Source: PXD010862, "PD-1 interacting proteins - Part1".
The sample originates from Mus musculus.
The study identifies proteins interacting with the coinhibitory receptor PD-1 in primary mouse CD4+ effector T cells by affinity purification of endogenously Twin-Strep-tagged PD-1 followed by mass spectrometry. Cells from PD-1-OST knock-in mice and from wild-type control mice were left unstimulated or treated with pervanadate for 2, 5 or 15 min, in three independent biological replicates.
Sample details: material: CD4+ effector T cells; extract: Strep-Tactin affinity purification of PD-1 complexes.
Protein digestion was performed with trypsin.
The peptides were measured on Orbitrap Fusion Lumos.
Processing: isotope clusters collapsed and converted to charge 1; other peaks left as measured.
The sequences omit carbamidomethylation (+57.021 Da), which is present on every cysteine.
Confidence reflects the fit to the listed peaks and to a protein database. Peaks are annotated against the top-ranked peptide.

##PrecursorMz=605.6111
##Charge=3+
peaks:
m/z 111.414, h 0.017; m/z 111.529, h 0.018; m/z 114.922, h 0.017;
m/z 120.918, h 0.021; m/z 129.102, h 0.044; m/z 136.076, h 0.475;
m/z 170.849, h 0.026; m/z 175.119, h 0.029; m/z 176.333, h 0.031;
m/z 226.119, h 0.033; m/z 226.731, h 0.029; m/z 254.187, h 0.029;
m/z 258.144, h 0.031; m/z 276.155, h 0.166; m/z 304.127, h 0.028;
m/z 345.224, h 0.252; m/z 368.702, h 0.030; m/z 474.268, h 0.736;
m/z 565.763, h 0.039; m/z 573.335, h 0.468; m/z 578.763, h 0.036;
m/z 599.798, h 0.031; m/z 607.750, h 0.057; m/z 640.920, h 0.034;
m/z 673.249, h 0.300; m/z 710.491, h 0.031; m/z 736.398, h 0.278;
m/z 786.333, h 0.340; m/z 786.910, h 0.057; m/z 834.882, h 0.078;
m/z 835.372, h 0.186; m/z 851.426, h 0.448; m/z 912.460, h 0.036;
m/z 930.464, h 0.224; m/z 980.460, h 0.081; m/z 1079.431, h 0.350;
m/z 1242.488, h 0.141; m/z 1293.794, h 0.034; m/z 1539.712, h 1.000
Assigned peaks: {"175.119": "y1 +R", "345.224": "y3 +GL", "474.268": "y4 +E", "573.335": "y5 +V", "736.398": "y6 +Y", "368.702": "y6 2+", "851.426": "y7 +D", "980.460": "y8 +E", "1079.431": "b9", "1242.488": "b10 +Y", "226.119": "b2-NH3", "136.076": "imm(Y)"}
Putative peptide: NKDQGT[Formyl]YEDYVEGLR 80% or [Formyl]-NKDQGTYEDYVEGLR 5%
From protein: Myosin light polypeptide 6 (Myl6, Q60605)
Taxon: Mus musculus
Precursor neutral mass: 1813.811 Da